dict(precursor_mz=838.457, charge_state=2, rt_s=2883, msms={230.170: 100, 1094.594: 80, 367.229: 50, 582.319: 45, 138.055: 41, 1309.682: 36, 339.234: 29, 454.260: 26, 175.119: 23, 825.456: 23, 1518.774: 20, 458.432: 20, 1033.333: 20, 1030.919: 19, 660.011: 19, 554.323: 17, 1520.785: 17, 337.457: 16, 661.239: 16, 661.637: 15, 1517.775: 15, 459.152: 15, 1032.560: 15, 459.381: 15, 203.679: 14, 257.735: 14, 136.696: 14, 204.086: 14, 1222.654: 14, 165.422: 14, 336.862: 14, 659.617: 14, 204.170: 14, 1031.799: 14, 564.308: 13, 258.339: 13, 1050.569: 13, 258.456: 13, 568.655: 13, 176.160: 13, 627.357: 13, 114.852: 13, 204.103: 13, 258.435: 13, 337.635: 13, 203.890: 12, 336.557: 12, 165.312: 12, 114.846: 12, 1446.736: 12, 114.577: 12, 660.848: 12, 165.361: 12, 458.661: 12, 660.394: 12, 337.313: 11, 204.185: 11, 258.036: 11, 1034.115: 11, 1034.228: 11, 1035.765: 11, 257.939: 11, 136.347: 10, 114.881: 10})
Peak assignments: 230.170 = tag ion | 1094.594 = y_10 | 367.229 = b_1 | 582.319 = b_3 | 1309.682 = y_12 | 339.234 = a_1 | 454.260 = b_2 | 175.119 = y_1 | 825.456 = y_7 | 554.323 = a_3 | 1222.654 = y_11 | 564.308 = b_3-H2O | 627.357 = y_5
Possible peptides:
- (tmt)-HSQPATPTPLQNR - 0.99
Modified residues: a TMT 6/10/11-plex tag on the N-terminus; Molecular formula: C69[13C]4H119N22[15N]O22; Calculated mass: 1674.9005 Da; Share of listed intensity explained: 40%; Bond coverage: 6 of 12; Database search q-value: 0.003; Species: Mus musculus; Neutral mass: 1674.899 Da; Order taken from the database: P4-T6, P7-T8, P9-N12

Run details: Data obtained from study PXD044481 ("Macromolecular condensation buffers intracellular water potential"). The sample was sourced from Mus musculus. The sample: material: primary lung fibroblasts; tmt channels: control, hypoosmotic, hyperosmotic, low temperature, high temperature (duplicates) mixed in one run. Digestion enzyme: trypsin. Mass spectrometer: Q Exactive. Fragmentation method: HCD.